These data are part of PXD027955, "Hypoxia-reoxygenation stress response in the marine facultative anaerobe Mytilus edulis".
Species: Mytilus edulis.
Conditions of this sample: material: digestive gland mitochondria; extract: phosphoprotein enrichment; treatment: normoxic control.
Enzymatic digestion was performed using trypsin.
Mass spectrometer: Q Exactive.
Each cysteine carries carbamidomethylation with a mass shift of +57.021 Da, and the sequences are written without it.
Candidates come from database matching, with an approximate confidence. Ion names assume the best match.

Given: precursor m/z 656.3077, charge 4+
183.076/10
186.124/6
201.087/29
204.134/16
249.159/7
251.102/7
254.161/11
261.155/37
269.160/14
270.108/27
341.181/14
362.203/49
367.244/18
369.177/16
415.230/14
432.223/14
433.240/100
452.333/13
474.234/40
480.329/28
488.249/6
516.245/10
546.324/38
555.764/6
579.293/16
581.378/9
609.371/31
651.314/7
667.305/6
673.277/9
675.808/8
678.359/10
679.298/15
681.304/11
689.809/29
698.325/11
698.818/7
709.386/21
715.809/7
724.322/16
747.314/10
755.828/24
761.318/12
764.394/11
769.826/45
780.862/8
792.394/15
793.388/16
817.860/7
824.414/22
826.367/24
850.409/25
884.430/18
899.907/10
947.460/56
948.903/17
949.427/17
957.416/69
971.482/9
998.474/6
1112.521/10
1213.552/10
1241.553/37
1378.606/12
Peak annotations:
204.134  y2 +GK
261.155  y3 +G
362.203  y4 +T
433.240  y5 +A
546.324  y6 +I
709.386  y7 +Y
824.414  y8 +D
971.482  y9 +F
254.161  b2 +RP
367.244  b3 +L
480.329  b4 +L
609.371  b5 +E
884.430  b7 +CD
998.474  b8 +N
1112.521  b9 +N
1241.553  b10 +E
1378.606  b11 +H
689.809  b11++
769.826  b12++ +C
826.367  b13++ +L
899.907  b14++ +F
957.416  b15++ +D
186.124  y2-H2O
415.230  y5-H2O
681.304  b11-NH3++
761.318  b12-NH3++
817.860  b13-NH3++
948.903  b15-NH3++
452.333  a4
581.378  a5
516.245  LLEC internal
Assignment: RPLLECDNNEHCLFDYIATGGK, 0.99
PTMs: only the fixed ones
Calculated monoisotopic mass: 2621.2003 Da
Precursor mass error: +0.5 ppm
Species: Mytilus edulis
Neutral mass: 2621.202 Da
Order taken from the database: R1-P2, C6-D7, G21-K22